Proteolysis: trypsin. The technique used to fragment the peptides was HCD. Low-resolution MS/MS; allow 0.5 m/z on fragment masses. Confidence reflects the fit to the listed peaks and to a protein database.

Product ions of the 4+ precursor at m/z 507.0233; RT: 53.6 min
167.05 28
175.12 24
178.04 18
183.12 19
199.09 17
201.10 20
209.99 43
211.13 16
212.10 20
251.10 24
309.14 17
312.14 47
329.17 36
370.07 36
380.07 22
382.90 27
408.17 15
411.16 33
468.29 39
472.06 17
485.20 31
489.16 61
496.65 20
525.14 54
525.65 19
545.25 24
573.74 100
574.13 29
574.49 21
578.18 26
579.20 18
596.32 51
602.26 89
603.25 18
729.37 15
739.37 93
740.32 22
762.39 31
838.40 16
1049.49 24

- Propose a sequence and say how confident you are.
  TPIVGQPSVPGGPVHLC(cam)PGR
Certainty: 0.99

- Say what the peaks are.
  175.12 = y1 | 199.09 = b2 | 312.14 = b3 | 329.17 = y3 | 370.07 = y6(2+) | 382.90 = y11(3+) | 411.16 = b4 | 468.29 = b5 | 489.16 = y4 | 496.65 = y9(2+) | 525.14 = y10(2+) | 573.74 = y11(2+) | 596.32 = b6 | 602.26 = y5 | 603.25 = y5 iso1 | 739.37 = y6 | 740.32 = y6 iso1 | 762.39 = b8-H2O | 838.40 = y7 | 1049.49 = y10

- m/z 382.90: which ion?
  The identity of the m/z 382.90 peak is y11(3+): the last 11 residues (PGGPVHLCPGR), charge 3+.

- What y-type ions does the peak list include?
  y1, y3, y4, y5, y6, y7, y9, y10 and y11.

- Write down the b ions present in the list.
  b2, b3, b4, b5 and b6.